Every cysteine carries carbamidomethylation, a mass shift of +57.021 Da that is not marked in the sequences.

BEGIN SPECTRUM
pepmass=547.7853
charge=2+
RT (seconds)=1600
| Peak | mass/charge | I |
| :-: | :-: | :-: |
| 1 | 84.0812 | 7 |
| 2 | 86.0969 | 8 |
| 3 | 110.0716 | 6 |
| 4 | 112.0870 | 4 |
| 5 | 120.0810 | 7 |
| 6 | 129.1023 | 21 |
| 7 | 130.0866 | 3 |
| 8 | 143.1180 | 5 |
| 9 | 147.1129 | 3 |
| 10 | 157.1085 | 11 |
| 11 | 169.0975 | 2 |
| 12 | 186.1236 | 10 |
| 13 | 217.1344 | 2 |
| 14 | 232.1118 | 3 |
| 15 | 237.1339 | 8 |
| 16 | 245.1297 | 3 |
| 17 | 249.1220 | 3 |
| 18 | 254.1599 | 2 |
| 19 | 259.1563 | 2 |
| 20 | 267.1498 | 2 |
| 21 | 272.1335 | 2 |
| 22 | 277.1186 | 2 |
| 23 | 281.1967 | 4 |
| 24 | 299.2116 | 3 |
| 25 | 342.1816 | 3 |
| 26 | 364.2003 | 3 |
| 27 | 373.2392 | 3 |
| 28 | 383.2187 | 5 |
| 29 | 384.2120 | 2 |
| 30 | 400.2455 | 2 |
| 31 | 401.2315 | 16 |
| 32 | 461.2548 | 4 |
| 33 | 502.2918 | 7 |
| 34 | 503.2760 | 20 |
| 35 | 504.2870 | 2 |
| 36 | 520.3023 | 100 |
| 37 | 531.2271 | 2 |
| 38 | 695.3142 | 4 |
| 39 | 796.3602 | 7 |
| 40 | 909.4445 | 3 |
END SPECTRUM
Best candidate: GKITFFED(-18.01)R - 0.40 / another sequence or form - 0.60
Peaks accounted for:
157.1085  y1-H2O
186.1236  b2
86.0969  Imm-L/I
796.3602  y6
84.0812  Imm-K-NH3
120.0810  Imm-F
695.3142  y5
281.1967  b3-H2O
112.0870  Imm-R-NH3
909.4445  y7
169.0975  b2-NH3
272.1335  y2

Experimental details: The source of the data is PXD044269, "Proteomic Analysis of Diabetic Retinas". Derived from Mus musculus. Digested with trypsin. Spectra were recorded on LTQ Orbitrap Velos using HCD fragmentation.